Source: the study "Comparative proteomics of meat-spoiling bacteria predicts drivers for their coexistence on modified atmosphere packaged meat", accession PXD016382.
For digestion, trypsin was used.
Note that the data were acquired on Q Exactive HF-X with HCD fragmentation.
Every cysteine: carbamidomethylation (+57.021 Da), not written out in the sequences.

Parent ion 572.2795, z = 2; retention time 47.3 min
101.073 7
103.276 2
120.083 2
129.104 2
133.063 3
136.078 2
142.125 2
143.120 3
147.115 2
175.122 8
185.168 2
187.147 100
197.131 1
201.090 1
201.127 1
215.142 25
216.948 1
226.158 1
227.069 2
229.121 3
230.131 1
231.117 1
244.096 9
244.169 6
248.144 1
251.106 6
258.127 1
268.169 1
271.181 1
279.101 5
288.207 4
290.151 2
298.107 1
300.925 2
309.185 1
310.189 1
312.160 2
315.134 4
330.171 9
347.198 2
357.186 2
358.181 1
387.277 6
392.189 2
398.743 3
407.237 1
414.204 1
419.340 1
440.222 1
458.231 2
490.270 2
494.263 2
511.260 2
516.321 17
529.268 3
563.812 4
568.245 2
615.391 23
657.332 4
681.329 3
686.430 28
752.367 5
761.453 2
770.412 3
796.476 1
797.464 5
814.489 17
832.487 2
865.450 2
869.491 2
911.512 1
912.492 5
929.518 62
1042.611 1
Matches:
#1 DYLAIYDDR - 90%
Modifications: none
Monoisotopic mass: 1142.5244 Da
Precursor mass error: +17.5 ppm
Cleavages seen: 6 of 8
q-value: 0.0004
Matched peaks:
imm. Y 136.08
y1+ 175.12
a2+ 251.11
b2+ 279.10
y2+ 290.15
b3+ 392.19
y4+ 568.25
y5+ 681.33
y6+ 752.37
y7+ 865.45
Another precursor seems to contribute: TLDQAVEVLR (2+), giving b2+ 215.14, y2+ 288.21, b3+ 330.17, y3+ 387.28, b4+ 458.23, y4+ 516.32, b5+ 529.27, y5+ 615.39, y6+ 686.43, y7+ 814.49, y8+ 929.52, y9+ 1042.61